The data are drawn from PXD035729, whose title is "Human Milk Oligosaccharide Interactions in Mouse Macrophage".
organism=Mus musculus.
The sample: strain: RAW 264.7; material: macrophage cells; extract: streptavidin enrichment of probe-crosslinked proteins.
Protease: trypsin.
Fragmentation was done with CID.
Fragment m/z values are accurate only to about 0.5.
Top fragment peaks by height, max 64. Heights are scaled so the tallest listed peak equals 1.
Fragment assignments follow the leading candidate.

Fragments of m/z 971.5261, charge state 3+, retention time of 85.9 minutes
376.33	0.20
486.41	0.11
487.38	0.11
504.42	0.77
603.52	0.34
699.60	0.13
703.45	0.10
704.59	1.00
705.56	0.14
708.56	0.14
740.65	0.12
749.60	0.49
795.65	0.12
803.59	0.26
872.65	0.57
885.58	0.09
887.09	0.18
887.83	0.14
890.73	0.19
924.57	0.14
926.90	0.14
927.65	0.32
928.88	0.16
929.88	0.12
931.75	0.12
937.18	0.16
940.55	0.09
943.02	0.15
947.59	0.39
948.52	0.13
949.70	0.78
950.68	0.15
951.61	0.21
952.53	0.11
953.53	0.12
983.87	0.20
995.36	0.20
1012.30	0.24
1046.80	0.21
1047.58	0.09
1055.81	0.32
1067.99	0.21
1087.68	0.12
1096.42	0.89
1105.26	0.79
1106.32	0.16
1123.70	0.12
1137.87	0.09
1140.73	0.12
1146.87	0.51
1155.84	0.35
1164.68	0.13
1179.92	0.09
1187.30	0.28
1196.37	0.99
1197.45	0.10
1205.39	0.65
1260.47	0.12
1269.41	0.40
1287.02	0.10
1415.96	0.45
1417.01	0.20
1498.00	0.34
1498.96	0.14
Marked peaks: 376.33 y1; 486.41 b4-H2O or y2-H2O; 487.38 b4-NH3 or y2-NH3; 504.42 y2 or b4; 603.52 y3; 699.60 y11-H2O 2+; 704.59 y4; 705.56 y4 iso1; 708.56 y11 2+; 740.65 b10-H2O 2+; 749.60 b10 2+; 795.65 b6; 803.59 y5; 872.65 y6-H2O; 887.09 y12 2+; 890.73 y6; 924.57 b7; 947.59 y7; 948.52 y7 iso1; 951.61 y13 2+; 983.87 b14 2+; 995.36 y14 2+; 1012.30 b15 2+; 1046.80 b16-H2O 2+; 1055.81 b16 2+; 1096.42 b17-H2O 2+; 1105.26 b17 2+; 1123.70 y16 2+ or b9-NH3; 1140.73 b9; 1146.87 b18-H2O 2+; 1155.84 b18 2+; 1196.37 b19-H2O 2+ or y17-H2O 2+; 1205.39 y17 2+ or b19 2+; 1260.47 b20-H2O 2+; 1269.41 b20 2+; 1287.02 y18 2+; 1415.96 y11; 1417.01 y11 iso1; 1498.00 b10; 1498.96 b10 iso1
Ranked matches:
1. VLQYYQESEK[+229.1629]PEELGSVTVQK[+229.1629] | 99%
Modifications: a TMT 6/10/11-plex tag on K10 and a TMT 6/10/11-plex tag on K21
Formula: C125[13C]8H212N28[15N]2O42
Mass error: -0.7 ppm
Intensity explained: 77%
Cleavages seen: 12 of 20
Neutral mass: 2911.556 Da
Residues whose order the peaks leave open: V1-Q3, Y4-Q6, P11-L14, V19-Q20